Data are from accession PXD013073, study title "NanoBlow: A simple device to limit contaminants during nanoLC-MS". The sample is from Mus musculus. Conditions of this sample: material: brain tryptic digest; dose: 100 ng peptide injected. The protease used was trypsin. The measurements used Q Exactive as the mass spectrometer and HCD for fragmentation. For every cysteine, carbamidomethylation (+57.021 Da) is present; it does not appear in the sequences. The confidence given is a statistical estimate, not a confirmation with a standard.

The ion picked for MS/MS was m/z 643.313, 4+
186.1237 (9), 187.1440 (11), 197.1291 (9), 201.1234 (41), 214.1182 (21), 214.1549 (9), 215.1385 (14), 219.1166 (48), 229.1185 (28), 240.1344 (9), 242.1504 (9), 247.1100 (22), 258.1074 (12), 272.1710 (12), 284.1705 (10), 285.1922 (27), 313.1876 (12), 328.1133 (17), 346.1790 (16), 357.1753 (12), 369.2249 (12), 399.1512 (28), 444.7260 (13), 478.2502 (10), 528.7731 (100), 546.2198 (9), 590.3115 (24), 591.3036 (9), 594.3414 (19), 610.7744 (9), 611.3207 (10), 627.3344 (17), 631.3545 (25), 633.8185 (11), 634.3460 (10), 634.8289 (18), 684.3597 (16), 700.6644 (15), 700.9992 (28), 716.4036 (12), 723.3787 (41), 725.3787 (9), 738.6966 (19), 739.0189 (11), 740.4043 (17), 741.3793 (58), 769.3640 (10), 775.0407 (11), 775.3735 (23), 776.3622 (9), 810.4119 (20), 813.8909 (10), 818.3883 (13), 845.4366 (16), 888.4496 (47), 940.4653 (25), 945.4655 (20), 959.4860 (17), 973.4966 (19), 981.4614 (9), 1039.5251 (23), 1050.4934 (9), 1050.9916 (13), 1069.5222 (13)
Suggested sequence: VEQLSSGLEHDNLEAHSPEQPPR at M+1
Est. probability: 0.70
Also possible: none close
Measured neutral mass: 2569.223 Da (M+1 peak)
What each peak is:
a2 201.1234
b2 229.1185
y2 272.1710
b3 357.1753
y3 369.2249
y19^3 700.6644
y19^3 isotope 700.9992
y6 723.3787
b14^2 776.3622
y7 810.4119
y14^2 813.8909
y19^2 1050.4934
y19^2 isotope 1050.9916